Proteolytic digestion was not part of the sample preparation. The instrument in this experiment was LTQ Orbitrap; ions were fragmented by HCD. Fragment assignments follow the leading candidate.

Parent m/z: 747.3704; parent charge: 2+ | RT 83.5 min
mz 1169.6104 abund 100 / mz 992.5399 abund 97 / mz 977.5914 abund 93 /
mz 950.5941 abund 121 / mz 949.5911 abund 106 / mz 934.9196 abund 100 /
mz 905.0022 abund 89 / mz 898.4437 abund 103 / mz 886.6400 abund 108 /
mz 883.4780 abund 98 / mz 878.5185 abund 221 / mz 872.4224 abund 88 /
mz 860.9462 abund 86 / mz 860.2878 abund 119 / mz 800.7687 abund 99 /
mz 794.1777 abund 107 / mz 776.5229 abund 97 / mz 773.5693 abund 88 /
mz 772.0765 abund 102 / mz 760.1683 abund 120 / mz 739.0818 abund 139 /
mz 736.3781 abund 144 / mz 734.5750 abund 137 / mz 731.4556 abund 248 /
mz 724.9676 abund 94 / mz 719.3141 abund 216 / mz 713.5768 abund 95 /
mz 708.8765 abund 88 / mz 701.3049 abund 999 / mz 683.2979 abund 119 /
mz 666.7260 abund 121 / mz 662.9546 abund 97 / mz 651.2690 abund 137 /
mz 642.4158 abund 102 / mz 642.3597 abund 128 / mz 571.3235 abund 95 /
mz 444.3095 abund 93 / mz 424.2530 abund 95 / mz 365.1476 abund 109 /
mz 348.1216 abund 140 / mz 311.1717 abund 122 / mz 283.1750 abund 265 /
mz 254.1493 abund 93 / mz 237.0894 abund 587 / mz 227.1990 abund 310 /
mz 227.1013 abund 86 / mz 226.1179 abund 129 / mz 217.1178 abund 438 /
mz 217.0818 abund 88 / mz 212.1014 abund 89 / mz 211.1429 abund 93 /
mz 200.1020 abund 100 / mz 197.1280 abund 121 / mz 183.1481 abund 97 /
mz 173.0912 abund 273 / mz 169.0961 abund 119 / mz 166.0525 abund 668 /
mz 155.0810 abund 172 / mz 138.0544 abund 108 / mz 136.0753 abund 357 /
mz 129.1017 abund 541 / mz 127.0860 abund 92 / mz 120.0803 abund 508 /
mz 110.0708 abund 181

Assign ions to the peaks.
166.05 y1, 237.09 y2, 365.15 y3, 155.08 b2, 212.10 b3, 311.17 b4, 424.25 b5, 571.32 b6, 642.36 b7, 173.09 y2-CH4SO, 348.12 y3-NH3, 127.09 a2, 283.18 a4, 254.15 int(PGV), 120.08 immonium F

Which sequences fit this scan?
* GPGVLFAITDSAQAM(+15.99)	99%

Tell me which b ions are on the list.
b2, b3, b4, b5, b6 and b7.

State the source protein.
Collagen alpha-1(XVIII) chain (COL18A1, P39060), residues 519 to 533.